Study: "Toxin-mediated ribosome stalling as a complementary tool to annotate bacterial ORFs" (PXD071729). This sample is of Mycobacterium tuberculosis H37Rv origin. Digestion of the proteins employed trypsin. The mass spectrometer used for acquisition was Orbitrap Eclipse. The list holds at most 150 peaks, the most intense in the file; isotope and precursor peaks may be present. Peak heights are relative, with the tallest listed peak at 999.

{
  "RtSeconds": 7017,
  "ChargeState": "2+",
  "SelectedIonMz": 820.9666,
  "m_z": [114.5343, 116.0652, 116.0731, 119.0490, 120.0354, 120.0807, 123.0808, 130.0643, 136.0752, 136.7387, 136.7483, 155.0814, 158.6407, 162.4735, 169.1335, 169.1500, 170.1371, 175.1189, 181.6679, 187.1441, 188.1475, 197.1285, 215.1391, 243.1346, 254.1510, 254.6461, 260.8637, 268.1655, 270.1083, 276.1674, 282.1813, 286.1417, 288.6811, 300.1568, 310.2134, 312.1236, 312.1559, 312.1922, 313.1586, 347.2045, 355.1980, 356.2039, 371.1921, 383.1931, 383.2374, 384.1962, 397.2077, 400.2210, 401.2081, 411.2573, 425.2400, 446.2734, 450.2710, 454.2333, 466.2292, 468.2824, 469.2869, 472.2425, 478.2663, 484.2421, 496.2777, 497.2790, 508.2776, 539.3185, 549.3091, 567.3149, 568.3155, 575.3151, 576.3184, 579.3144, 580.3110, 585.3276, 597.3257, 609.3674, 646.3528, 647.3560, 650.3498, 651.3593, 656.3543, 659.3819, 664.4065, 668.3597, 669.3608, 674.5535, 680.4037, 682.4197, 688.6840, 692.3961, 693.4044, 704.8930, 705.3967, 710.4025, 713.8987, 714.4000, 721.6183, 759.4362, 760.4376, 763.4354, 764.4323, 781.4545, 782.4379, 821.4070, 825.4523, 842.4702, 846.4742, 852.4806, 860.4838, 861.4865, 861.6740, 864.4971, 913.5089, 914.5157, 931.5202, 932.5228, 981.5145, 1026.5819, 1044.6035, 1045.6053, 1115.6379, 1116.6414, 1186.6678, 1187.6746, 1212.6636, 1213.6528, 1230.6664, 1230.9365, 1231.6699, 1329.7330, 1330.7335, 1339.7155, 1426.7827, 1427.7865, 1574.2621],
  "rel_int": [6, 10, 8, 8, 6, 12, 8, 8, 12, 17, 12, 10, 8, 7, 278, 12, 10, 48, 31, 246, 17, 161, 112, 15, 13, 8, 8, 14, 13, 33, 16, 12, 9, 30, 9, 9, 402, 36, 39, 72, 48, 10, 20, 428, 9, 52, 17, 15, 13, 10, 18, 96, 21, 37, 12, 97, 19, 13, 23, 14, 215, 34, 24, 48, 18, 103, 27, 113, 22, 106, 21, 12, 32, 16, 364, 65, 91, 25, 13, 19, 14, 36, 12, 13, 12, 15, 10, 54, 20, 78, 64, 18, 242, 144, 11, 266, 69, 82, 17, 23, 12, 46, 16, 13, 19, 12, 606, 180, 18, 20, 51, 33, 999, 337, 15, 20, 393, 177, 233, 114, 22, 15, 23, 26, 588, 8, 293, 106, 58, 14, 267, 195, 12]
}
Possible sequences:
1. TLPVDALATLAEVATR: almost certain
Calculated mass: 1639.9145 Da
Precursor mass error: +2.5 ppm
Matched intensity: 85%
Precursor neutral mass: 1639.919 Da
Residues whose order the peaks leave open: T1-L2
Ion assignments: 175.1189 (y1), 187.1441 (a2), 188.1475 (a2 M+1), 197.1285 (b2-H2O), 215.1391 (b2), 276.1674 (y2), 286.1417 (VDA internal), 300.1568 (DAL internal), 310.2134 (LPV internal), 312.1559 (PVD internal), 312.1922 (b3), 313.1586 (PVD internal M+1), 347.2045 (y3), 371.1921 (DALA internal), 383.1931 (PVDA internal), 384.1962 (PVDA internal M+1), 411.2573 (b4), 425.2400 (LPVD internal), 446.2734 (y4), 496.2777 (PVDAL internal), 497.2790 (PVDAL internal M+1), 508.2776 (b5-H2O), 567.3149 (PVDALA internal), 568.3155 (PVDALA internal M+1), 575.3151 (y5), 576.3184 (y5 M+1), 579.3144 (b6-H2O), 597.3257 (b6), 646.3528 (y6), 647.3560 (y6 M+1), 692.3961 (b7-H2O), 693.4044 (b7-H2O M+1), 704.8930 (y14-H2O^2), 705.3967 (y14-H2O^2 M+1), 710.4025 (b7), 713.8987 (y14^2), 714.4000 (y14^2 M+1), 759.4362 (y7), 760.4376 (y7 M+1), 763.4354 (b8-H2O), 764.4323 (b8-H2O M+1), 781.4545 (b8), 842.4702 (y8-H2O), 860.4838 (y8), 861.4865 (y8 M+1), 913.5089 (y9-H2O), 914.5157 (y9-H2O M+1), 931.5202 (y9), 932.5228 (y9 M+1), 1026.5819 (y10-H2O), 1044.6035 (y10), 1045.6053 (y10 M+1), 1115.6379 (y11), 1116.6414 (y11 M+1), 1212.6636 (y12-H2O), 1213.6528 (y12-NH3), 1230.6664 (y12), 1231.6699 (y12 M+1), 1329.7330 (y13), 1330.7335 (y13 M+1), 1426.7827 (y14), 1427.7865 (y14 M+1)